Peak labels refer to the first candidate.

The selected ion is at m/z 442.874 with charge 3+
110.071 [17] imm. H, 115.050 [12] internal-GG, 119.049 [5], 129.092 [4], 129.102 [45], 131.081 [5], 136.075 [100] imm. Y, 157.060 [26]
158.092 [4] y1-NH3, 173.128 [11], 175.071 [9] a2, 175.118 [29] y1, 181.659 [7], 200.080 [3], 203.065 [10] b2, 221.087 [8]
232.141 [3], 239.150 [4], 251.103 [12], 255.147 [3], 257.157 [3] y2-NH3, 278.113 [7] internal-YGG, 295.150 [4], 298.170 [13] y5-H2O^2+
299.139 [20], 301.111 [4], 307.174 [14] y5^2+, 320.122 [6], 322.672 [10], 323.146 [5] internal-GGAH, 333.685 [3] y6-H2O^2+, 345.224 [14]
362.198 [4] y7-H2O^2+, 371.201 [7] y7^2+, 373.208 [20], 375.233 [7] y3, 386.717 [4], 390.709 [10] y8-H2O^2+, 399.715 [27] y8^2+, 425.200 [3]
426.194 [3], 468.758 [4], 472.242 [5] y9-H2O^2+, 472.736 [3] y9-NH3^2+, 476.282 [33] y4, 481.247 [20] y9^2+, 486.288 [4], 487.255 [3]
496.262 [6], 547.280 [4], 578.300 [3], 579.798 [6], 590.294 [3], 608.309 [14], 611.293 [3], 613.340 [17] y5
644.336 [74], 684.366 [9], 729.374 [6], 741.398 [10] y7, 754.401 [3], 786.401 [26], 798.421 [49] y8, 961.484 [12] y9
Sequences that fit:
  SDYYGGAHTTVR (prob. 0.99)
Matched intensity: 52%; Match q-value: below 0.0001; Source protein: Medium/long-chain-fatty-acid--CoA ligase FadD6 (fadD6, O05307); Residues: 2-13; Organism: Mycobacterium tuberculosis; Precursor neutral mass: 1325.600 Da

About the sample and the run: Sample species: Mycobacterium tuberculosis H37Rv. Proteolytic enzyme: trypsin. The instrument was Orbitrap Eclipse.